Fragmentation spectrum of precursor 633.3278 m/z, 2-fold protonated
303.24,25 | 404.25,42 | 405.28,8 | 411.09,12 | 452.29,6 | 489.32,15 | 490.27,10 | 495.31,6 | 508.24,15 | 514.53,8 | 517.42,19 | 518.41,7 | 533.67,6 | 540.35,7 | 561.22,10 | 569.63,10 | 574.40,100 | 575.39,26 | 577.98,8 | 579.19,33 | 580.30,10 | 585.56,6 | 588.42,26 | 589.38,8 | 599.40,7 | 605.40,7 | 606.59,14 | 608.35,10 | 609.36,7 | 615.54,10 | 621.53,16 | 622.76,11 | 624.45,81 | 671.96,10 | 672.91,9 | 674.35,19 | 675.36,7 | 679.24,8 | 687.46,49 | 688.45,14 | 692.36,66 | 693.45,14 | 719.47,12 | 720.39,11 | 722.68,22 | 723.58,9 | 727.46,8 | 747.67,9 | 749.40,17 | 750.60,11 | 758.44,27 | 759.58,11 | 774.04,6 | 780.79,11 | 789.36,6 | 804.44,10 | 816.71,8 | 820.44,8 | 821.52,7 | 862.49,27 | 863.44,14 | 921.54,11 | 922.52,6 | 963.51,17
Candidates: {"GATN(+0.98)YAIGLTGAR": "95%"}
Mass error: -0.1 ppm; Intensity explained: 64%; Cleavages seen: 7 of 12; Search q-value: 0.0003; Taxon: Cutibacterium granulosum; Neutral mass: 1264.641 Da; Stretches of unproven order: G1-N4, G11-R13
Peak assignments: 574.40 y6; 624.45 parent-H2O++; 692.36 b7; 687.46 y7; 404.25 y4; 579.19 b6; 862.49 b9; 758.44 y8; 575.39 y6 iso1; 303.24 y3; 674.35 b7-H2O; 517.42 y5; 963.51 b10; 749.40 b8; 508.24 b5; 688.45 y7 iso1; 863.44 b9 iso1; 693.45 b7 iso1; 921.54 y9; 759.58 y8 iso1; 580.30 b6 iso1; 561.22 b6-H2O; 405.28 y4 iso1; 518.41 y5 iso1; 452.29 y9-H2O++; 922.52 y9 iso1

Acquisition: Organism(s): Cutibacterium granulosum DSM 20700. Protein digestion was performed with trypsin. MS2 spectra: CID, acquired on Orbitrap Fusion Lumos. Fragment masses are of low resolution, good to about 0.5 m/z.